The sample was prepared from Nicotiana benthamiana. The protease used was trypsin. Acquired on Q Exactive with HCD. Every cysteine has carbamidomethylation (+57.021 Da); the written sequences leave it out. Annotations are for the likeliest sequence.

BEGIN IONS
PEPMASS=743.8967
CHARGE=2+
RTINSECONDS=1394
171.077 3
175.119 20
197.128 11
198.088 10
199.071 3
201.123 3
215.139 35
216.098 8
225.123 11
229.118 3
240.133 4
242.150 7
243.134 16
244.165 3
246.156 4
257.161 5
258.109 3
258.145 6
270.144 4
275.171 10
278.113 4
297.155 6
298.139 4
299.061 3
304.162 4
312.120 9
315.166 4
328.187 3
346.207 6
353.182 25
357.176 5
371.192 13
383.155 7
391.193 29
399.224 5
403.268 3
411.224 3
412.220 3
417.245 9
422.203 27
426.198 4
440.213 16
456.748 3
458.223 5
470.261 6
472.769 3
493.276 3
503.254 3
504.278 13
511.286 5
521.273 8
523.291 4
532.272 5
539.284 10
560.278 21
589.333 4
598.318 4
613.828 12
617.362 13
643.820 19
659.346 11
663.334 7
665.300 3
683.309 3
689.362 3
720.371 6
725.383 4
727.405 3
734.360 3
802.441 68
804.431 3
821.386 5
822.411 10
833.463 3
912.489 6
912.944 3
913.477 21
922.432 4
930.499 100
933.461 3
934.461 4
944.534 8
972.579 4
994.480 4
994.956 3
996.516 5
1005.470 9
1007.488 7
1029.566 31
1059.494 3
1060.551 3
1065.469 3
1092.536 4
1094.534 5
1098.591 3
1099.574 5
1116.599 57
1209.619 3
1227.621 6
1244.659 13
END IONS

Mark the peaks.
m/z 175.12: y1+
m/z 198.09: int. QS-H2O
m/z 201.12: int. IS
m/z 215.14: a2+
m/z 216.10: int. QS
m/z 225.12: b2-H2O+
m/z 242.15: int. LQ
m/z 243.13: b2+
m/z 297.16: int. QSV-H2O
m/z 304.16: y2+
m/z 315.17: int. QSV
m/z 353.18: b3-H2O+
m/z 371.19: b3+
m/z 391.19: y3+
m/z 440.21: b4-H2O+
m/z 456.75: y8-H2O++
m/z 458.22: b4+
m/z 504.28: y4+
m/z 539.28: b5-H2O+
m/z 613.83: y11-H2O++
m/z 617.36: y5+
m/z 727.41: y6-H2O+
m/z 802.44: y7+
m/z 912.49: y8-H2O+
m/z 913.48: y8-NH3+
m/z 930.50: y8+
m/z 1029.57: y9+
m/z 1098.59: y10-H2O+
m/z 1099.57: y10-NH3+
m/z 1116.60: y10+
m/z 1227.62: y11-NH3+
m/z 1244.66: y11+

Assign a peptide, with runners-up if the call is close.
* ELQSVQGQLISER: firm, 99%
Probable co-eluting peptide: LEYNYNSHNVYIMADKQK (3+), giving y2+ 275.17, y3+ 403.27, y5+ 589.33, y6+ 720.37, y8+ 996.52